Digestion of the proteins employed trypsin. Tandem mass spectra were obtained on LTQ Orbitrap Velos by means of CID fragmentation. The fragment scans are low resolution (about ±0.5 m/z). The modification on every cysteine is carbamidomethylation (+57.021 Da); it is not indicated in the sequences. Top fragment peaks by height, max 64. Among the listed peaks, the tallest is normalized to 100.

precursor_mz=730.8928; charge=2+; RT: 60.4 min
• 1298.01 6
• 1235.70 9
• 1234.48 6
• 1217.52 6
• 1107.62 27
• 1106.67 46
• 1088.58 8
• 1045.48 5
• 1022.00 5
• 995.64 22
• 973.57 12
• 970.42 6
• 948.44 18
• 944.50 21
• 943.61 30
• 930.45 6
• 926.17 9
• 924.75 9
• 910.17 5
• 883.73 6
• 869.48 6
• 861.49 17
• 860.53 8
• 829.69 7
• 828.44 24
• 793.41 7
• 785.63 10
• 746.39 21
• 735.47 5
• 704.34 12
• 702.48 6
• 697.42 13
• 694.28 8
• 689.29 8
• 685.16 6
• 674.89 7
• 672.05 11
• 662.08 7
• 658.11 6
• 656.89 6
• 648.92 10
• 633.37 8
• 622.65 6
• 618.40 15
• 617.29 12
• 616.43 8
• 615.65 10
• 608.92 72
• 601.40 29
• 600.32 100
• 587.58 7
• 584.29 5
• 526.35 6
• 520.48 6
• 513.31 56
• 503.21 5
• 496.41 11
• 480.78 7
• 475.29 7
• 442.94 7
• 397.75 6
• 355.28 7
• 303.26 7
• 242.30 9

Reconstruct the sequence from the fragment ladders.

Precursor: m/z 730.8928; charge: 2+; neutral mass: 1459.771 Da.

y ladder, starting at 19.018 for water plus a proton, read from the C-terminus:
y2 303.26: +284.24 = maybe F + H, or H + M(+15.99), or K/Q + R; order not shown
y4 513.31: +210.05 = maybe L/I + P; order not shown
y5 600.32: +87.01 = S
y7 828.44: +228.12 = maybe D + L/I, or E + V, or M + P, or N + N; order not shown
y8 943.61: +115.17 = D
y9 1106.67: +163.06 = Y
y10 1234.48: +127.81 = K/Q
Taking the last y ion from MH+ leaves 226.30 = maybe E + P, or L/I + L/I; order not shown

b series, reading in from the N-terminus, initial value a proton (1.007):
b ion 355.28: +354.27 = a gap of unknown composition
b ion 633.37: +278.09 = maybe D + Y, or F + M, or M + M(+15.99); order not shown
b ion 746.39: +113.02 = L/I
b ion 861.49: +115.10 = D
b ion 948.44: +86.95 = S
b ion 1045.48: +97.04 = P
MH+ - H2O - last b ion: 397.29 = a gap of unknown composition

From b 1045.48, y 303.26 and the neutral mass: 113.05 = L/I

From these steps alone: <226.30>(K/Q)YDLDSPL<284.24>. Any L could be I.

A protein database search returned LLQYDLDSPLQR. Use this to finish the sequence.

- LL: calculated 226.168, observed 226.30
- QR: calculated 284.160, observed 284.24
The whole peptide comes to 1459.767 Da, against 1459.771 measured.

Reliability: 99%
Ions assigned:
303.26 y2
355.28 b3
513.31 y4
600.32 y5
601.40 y5 iso1
608.92 y10-H2O++
633.37 b5
697.42 y6-H2O
746.39 b6
828.44 y7
861.49 b7
930.45 b8-H2O
943.61 y8
944.50 y8 iso1
948.44 b8
1045.48 b9
1088.58 y9-H2O
1106.67 y9
1107.62 y9 iso1
1217.52 y10-NH3
1234.48 y10